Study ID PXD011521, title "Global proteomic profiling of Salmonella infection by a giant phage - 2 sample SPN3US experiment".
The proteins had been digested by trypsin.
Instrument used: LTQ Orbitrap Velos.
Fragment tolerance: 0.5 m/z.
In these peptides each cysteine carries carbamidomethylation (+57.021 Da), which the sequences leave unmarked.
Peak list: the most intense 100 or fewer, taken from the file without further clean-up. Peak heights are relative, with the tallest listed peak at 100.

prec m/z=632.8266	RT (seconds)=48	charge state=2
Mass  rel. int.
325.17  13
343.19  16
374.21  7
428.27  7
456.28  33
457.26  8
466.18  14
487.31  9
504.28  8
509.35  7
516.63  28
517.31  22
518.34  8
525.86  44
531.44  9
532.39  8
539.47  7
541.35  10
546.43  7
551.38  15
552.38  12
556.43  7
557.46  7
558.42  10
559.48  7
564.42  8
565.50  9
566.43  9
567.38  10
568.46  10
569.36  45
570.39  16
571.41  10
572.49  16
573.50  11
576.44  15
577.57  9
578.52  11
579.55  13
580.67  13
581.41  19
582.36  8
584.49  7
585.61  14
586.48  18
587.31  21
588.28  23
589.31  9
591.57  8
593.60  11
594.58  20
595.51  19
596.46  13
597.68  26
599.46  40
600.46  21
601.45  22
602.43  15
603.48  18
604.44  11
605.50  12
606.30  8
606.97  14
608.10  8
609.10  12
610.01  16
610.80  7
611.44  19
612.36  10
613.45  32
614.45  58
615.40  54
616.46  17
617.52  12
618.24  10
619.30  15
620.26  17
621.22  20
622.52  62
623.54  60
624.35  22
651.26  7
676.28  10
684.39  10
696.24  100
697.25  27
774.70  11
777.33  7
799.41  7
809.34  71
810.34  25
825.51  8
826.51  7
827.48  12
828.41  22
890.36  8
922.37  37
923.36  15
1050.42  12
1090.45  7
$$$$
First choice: LTQLIDDYQR
Probability correct: 99%
Other candidates: none found
Modifications: none
Formula: C55H89N15O19
Matched intensity: 30%
Cleavages seen: 8 of 9
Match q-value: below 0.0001
Peak annotations:
325.17  b3-H2O
343.19  b3
428.27  a4
456.28  b4
457.26  b4+i
466.18  y3
525.86  y8²⁺
569.36  b5
570.39  b5+i
576.44  y9²⁺
684.39  b6
696.24  y5
697.25  y5+i
799.41  b7
809.34  y6
810.34  y6+i
922.37  y7
923.36  y7+i
1050.42  y8
1090.45  b9